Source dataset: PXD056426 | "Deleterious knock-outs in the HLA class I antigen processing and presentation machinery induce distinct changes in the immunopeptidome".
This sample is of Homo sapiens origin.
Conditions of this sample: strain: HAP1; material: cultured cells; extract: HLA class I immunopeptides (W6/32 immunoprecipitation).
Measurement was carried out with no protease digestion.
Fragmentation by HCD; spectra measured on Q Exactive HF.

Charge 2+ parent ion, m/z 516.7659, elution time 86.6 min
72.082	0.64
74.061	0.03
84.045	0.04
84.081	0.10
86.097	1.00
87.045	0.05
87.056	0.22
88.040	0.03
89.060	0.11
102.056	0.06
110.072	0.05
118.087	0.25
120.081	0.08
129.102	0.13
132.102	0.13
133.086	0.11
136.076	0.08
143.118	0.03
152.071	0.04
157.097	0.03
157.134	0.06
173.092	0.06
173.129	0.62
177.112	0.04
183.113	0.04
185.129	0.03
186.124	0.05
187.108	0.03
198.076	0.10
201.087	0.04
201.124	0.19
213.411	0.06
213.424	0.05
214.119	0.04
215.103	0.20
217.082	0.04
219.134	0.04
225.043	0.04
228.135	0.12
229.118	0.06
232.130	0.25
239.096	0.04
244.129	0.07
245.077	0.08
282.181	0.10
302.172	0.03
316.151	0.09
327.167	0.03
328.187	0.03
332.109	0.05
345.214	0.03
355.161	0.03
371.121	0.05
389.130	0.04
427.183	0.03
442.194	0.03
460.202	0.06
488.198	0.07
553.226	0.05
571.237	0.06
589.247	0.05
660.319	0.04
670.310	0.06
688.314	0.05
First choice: SLDESGVLNV - secure
Modified residues: none
Formula: C43H73N11O18
Error: +3.6 ppm
Matched intensity: 71%
Cleavages seen: 6 of 9
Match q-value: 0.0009
What each peak is: 72.082 (V immonium), 84.045 (E-H2O immonium), 86.097 (L/I immonium), 87.056 (N immonium), 88.040 (D immonium), 102.056 (E immonium), 118.087 (y1), 129.102 (int. GV-CO), 157.097 (int. GV), 173.129 (a2), 183.113 (b2-H2O), 201.124 (b2), 214.119 (y2-H2O), 215.103 (y2-NH3), 217.082 (int. ES), 228.135 (int. LN), 229.118 (int. LD), 232.130 (y2), 244.129 (int. SGV), 245.077 (int. DE), 316.151 (b3), 328.187 (y3-NH3), 332.109 (int. DES), 345.214 (y3), 389.130 (int. DESG), 427.183 (b4-H2O), 571.237 (b6-H2O), 589.247 (b6), 660.319 (a7), 670.310 (b7-H2O), 688.314 (b7)